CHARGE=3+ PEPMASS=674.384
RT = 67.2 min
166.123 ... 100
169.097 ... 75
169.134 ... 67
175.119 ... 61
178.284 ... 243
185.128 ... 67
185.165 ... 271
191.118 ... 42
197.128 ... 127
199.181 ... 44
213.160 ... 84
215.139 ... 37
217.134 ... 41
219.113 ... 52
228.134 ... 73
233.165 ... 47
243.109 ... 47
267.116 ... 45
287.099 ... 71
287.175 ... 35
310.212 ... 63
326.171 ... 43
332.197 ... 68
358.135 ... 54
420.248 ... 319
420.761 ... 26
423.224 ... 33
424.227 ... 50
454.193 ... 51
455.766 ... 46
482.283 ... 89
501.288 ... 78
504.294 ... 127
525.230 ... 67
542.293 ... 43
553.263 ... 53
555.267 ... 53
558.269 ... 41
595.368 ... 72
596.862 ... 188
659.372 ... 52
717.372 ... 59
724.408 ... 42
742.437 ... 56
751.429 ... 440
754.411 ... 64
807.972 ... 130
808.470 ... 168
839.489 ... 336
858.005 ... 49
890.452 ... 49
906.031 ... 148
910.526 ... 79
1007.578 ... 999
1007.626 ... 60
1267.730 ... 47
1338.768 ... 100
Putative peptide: LVDNGAIAFIPAPFLHAVR
Assignment confidence: 99%
Formula: C96H149N25O23
Bonds covered: 10 of 18
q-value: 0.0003
Source protein: Exoribonuclease 2 (rnb, Q8X7D6)
Neutral mass: 2020.130 Da
Order not shown by the fragments: L1-V2, D3-I7, F9-I10, H16-V18
Annotation:
  175.12 y1
  482.28 y4
  595.37 y5
  742.44 y6
  839.49 y7
  420.25 y7²⁺
  910.53 y8
  455.77 y8²⁺
  1007.58 y9
  504.29 y9²⁺
  1267.73 y11
  1338.77 y12
  213.16 b2
  754.41 b8
  553.26 b6-NH3
  185.17 a2
  169.10 internal-PA
  185.13 internal-AI
  191.12 internal-AF-CO
  219.11 internal-AF
  243.11 internal-NGA
  287.10 internal-DNG
  332.20 internal-IAF
  358.14 internal-DNGA

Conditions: Organism of origin: Escherichia coli. Proteins were cut into peptides with trypsin. The instrument was Orbitrap Fusion Lumos.